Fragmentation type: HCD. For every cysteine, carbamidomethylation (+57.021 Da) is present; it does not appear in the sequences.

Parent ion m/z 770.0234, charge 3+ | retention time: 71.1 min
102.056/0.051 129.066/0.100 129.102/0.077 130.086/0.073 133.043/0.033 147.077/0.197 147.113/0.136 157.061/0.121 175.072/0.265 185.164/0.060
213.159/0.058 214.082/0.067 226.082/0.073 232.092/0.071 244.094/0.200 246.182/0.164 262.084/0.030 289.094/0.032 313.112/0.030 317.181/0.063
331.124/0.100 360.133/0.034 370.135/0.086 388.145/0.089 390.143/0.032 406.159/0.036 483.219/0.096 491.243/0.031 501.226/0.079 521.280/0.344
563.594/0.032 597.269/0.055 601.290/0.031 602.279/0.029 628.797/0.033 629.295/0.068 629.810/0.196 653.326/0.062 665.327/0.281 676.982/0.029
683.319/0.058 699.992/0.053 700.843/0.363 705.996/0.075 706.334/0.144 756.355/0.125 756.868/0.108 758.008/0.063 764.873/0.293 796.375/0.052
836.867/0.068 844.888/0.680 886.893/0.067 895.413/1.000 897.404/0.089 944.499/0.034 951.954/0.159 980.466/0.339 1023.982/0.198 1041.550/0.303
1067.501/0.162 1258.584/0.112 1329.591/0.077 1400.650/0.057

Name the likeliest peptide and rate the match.
SSSSGLTCQAAGCPPGRVCEVK - 99%

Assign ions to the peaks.
immonium E = 102.06 | AG internal = 129.07 | y1-H2O+ = 129.10 | y1-NH3+ = 130.09 | immonium C(cam) = 133.04 | a2+ = 147.08 | y1+ = 147.11 | b2-H2O+ = 157.06 | b2+ = 175.07 | SSG-H2O internal = 214.08 | SSG internal = 232.09 | b3-H2O+ = 244.09 | y2+ = 246.18 | TC internal = 262.08 | CQ internal = 289.09 | b4-H2O+ = 331.12 | CQA internal = 360.13 | b5-H2O+ = 388.15 | TCQ internal = 390.14 | b5+ = 406.16 | b6-H2O+ = 501.23 | y9++ = 521.28 | y10++ = 601.29 | b7-H2O+ = 602.28 | y11++ = 629.81 | y12++ = 665.33 | y13++ = 700.84 | y14-NH3++ = 756.36 | y14++ = 764.87 | y15++ = 844.89 | y16-NH3++ = 886.89 | y16++ = 895.41 | y8+ = 944.50 | y17++ = 951.95 | y18++ = 980.47 | y19++ = 1023.98 | y9+ = 1041.55 | y20++ = 1067.50

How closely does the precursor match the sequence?
Using the theoretical m/z of 770.0208, one obtains an error of +3.4 ppm.

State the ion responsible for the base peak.
m/z 895.413 represents y16++, namely the last 16 residues (TCQAAGCPPGRVCEVK), charge 2+.

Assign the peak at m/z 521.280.
m/z 521.280 represents y9++, namely the last 9 residues (PPGRVCEVK), charge 2+.

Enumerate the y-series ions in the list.
y1, y2, y8, y9, y10, y11, y12, y13, y14, y15, y16, y17, y18, y19 and y20.